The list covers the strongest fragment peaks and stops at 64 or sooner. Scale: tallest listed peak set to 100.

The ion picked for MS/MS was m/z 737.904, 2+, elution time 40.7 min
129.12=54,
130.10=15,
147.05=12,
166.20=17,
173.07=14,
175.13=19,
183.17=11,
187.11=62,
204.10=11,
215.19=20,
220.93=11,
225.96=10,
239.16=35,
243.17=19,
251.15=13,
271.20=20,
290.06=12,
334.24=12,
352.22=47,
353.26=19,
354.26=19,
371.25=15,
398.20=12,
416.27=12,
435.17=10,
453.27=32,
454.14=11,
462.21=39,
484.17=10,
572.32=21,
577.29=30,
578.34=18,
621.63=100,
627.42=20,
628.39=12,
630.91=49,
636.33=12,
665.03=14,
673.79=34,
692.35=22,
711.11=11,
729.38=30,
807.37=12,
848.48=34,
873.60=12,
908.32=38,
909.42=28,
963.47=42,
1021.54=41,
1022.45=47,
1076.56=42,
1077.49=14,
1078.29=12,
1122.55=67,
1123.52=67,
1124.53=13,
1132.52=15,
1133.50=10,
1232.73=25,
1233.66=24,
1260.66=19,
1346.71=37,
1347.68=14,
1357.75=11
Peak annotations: 129.12 is y1-H2O; 147.05 is y1; 187.11 is y2-NH3; 204.10 is y2; 215.19 is a2; 243.17 is b2; 371.25 is a4; 398.20 is y4-H2O; 416.27 is y4; 572.32 is y5; 627.42 is b6; 636.33 is b11^2; 665.03 is b12^2 or y12-H2O^2; 673.79 is y12^2; 848.48 is y7; 963.47 is y8; 1076.56 is y9; 1077.49 is y9+i; 1232.73 is y11; 1233.66 is y11+i; 1346.71 is y12; 1347.68 is y12+i
Rank 1: KNGVLDYLRPDGK (0.99)
Mods: none | Calculated mass: 1473.7940 Da | Intensity explained: 35% | Backbone bonds with an ion: 9 of 12 | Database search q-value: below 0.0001 | Protein match: S-adenosylmethionine synthase (metK, A0QWT3) | Organism: Mycolicibacterium smegmatis

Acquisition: The sample is from Mycolicibacterium smegmatis. The sample: material: whole cells; medium: Middlebrook 7H9; time: mid-exponential phase (OD600 0.8); genotype: nagA deletion mutant. The peptides come from proteins digested with trypsin. Instrument | Orbitrap Fusion. Fragment m/z values are accurate only to about 0.5.